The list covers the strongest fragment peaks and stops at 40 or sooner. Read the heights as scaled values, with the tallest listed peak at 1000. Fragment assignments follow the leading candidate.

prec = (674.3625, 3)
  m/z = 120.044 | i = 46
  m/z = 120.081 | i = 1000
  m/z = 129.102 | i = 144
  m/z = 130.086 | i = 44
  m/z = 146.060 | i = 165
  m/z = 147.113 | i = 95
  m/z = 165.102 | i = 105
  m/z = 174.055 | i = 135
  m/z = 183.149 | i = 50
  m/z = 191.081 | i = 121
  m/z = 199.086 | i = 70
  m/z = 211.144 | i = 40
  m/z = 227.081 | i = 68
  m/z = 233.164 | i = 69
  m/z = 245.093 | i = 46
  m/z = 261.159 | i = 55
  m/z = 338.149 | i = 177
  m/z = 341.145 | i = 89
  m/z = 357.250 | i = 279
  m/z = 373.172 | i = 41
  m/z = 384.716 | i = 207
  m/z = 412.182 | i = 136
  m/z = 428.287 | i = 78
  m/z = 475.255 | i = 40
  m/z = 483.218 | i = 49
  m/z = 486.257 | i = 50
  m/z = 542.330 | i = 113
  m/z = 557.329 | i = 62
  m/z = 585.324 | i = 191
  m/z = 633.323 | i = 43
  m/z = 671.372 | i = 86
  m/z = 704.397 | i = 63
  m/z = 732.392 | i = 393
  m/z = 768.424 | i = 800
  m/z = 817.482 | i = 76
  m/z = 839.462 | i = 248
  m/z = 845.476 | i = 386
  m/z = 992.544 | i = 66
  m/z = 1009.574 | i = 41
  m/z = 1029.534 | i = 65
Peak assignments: y1+ +K 147.113, y3+ +PL 357.250, y4+ +A 428.287, y5+ +N 542.330, y6+ +E 671.372, y7+ +P 768.424, y7++ 384.716, y8+ +A 839.462, y9+ +W[+3.9949] 1029.534, b3+ +KED 373.172, b4+ +L 486.257, b5+ +V 585.324, b6+ +F 732.392, b7+ +I 845.476, b8+ +F 992.544, y1-H2O+ 129.102, y1-NH3+ 130.086, a5+ 557.329, a6+ 704.397, a7+ 817.482, internal-PL-CO 183.149, internal-PL 211.144, internal-FI-CO 233.164, internal-FI 261.159, internal-FW[+3.9949] 338.149, internal-PEN 341.145, internal-APEN 412.182, internal-DLVF 475.255, imm F 120.081
Peptide matches:
  KEDLVFIFW[+3.9949]APENAPLK 0.90
Calculated monoisotopic mass: 2020.0670 Da | Mass error: -0.6 ppm | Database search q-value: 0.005 | Stretches of unproven order: K1-D3, P15-L16

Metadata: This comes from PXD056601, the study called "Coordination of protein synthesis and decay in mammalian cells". The sample derives from Mus musculus. The digestion used trypsin. Precursors were fragmented using HCD; instrument: Orbitrap Exploris 480.